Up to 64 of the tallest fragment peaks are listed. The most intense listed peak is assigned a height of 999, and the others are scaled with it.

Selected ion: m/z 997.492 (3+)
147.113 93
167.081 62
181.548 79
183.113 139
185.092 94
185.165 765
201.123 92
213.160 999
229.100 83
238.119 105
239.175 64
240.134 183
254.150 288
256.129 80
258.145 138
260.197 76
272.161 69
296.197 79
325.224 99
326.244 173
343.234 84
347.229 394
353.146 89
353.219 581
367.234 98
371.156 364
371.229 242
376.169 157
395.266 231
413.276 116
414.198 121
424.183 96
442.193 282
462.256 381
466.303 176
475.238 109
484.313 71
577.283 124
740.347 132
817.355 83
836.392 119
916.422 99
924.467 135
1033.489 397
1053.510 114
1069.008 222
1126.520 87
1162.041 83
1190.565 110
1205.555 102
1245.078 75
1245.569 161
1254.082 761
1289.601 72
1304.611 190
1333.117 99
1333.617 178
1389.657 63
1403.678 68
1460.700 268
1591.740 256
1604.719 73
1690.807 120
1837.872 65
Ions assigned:
y1	147.113
internal PS-H2O	167.081
internal IS-H2O	183.113
internal PS	185.092
a2	185.165
internal IS	201.123
b2	213.160
internal PM	229.100
internal SAP-H2O	238.119
internal ISA-H2O	254.150
internal SAP	256.129
y2	260.197
internal ISA	272.161
b3	326.244
y3	347.229
internal PSAD	371.156
internal PMF	376.169
b4-H2O	395.266
b4	413.276
internal PSADA	442.193
b5-H2O	466.303
internal PMFV	475.238
b5	484.313
y7	924.467
y17++	1033.489
y8	1053.510
y18++	1069.008
y19++	1126.520
y20++	1162.041
y9	1190.565
y21++	1205.555
y22-H2O++	1245.078
y22-NH3++	1245.569
y22++	1254.082
y23++	1289.601
y10	1304.611
y24++	1333.117
y24++ 13C	1333.617
y25++	1389.657
y11	1403.678
y12	1460.700
y13	1591.740
y14	1690.807
y15	1837.872
Putative IDs:
* VIISAPSADAPMFVMGVNHEK(cam)YDNSLK [weak, 60%]
* VIISAPSADAPMFVMGVNHEKYD(cam)NSLK [very weak, 15%]
* none of these [very weak, 25%]
Too few site-determining ions to place the modification firmly.
Observed mass: 2989.454 Da

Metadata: Species listed for the study: Escherichia coli and Homo sapiens. Recorded for this sample: strain: A549; material: cells; treatment: no fixation; dose: 1 mM labeling reagent; time: 30 min labeling; medium: Ham's F-12K with 10% FBS. Peptides were generated by digestion with trypsin. Instrument: Orbitrap Eclipse; fragmentation: HCD.